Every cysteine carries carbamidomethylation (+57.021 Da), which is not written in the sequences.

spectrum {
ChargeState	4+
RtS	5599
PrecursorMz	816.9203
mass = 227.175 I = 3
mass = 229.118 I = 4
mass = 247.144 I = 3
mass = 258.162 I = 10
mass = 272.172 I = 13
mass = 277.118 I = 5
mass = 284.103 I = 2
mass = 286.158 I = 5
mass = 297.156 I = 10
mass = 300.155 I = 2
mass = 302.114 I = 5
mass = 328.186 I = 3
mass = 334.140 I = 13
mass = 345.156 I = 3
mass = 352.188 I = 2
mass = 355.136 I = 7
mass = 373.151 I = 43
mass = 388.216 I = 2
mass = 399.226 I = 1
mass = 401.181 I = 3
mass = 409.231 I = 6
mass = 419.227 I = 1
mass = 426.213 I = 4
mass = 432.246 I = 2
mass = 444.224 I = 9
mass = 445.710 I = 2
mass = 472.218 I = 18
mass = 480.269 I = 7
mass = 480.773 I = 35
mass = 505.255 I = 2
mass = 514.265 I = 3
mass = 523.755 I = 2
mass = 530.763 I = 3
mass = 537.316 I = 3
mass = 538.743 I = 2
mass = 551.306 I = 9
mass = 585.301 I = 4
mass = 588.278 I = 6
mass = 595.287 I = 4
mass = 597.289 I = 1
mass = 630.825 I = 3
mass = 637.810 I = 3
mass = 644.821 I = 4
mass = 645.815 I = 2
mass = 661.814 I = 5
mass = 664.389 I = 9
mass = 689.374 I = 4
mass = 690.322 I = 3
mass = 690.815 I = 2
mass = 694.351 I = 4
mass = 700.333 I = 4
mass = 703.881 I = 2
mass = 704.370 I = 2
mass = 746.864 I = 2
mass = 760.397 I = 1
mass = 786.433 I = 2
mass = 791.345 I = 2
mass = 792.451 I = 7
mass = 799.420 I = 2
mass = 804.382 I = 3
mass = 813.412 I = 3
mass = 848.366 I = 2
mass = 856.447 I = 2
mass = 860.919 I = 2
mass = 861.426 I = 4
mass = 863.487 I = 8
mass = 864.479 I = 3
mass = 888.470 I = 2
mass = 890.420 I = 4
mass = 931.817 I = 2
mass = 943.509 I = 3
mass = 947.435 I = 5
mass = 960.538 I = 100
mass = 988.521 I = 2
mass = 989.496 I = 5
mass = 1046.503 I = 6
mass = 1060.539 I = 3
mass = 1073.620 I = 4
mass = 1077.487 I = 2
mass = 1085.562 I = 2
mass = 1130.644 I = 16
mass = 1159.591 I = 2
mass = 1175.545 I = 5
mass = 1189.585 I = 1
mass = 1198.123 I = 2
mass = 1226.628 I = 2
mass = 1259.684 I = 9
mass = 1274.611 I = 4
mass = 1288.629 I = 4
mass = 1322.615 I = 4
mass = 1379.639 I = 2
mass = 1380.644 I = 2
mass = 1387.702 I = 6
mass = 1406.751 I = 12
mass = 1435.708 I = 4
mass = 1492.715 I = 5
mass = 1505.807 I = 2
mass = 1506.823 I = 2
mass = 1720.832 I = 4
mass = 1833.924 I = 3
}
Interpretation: ADWVIDLGPGAGHEGGQVVFEGLPAQLAAHPR (firm, 99%)
Modifications: none
Elemental formula: C147H222N42O43
Monoisotopic mass: 3263.6476 Da
Precursor mass error: +1.4 ppm
Share of listed intensity explained: 72%
Backbone bonds with an ion: 21 of 31
Precursor neutral mass: 3263.652 Da
Stretches of unproven order: A1-W3, P9-A11, G12-H13, E14-V18, P31-R32
Assignments: 272.172: y2, 409.231: y3, 480.269: y4, 551.306: y5, 664.389: y6, 792.451: y7, 863.487: y8, 432.246: y8^2, 960.538: y9, 480.773: y9^2, 1073.620: y10, 537.316: y10^2, 1130.644: y11, 1259.684: y12, 1406.751: y13, 703.881: y13^2, 1505.807: y14, 988.521: y19^2, 1085.562: y21^2, 1198.123: y24^2, 1226.628: y25^2, 931.817: y28^3, 373.151: b3, 472.218: b4, 585.301: b5, 700.333: b6, 813.412: b7, 388.216: y7-NH3^2, 943.509: y9-NH3, 355.136: b3-H2O, 345.156: a3, 444.224: a4, 229.118: internal ID, 247.144: internal VF, 258.162: internal WV-CO, 277.118: internal FE, 286.158: internal WV, 297.156: internal PAQ, 300.155: internal EGL, 302.114: internal DW, 328.186: internal VID, 334.140: internal FEG, 399.226: internal IDLG, 401.181: internal DWV, 514.265: internal DWVI, 1506.823: y14+i

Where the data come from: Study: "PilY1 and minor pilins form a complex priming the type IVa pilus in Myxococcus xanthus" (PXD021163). Derived from Myxococcus xanthus DK 1622. The sample: strain: DK1622 derivative. Proteolysis: trypsin. The instrument was Q Exactive.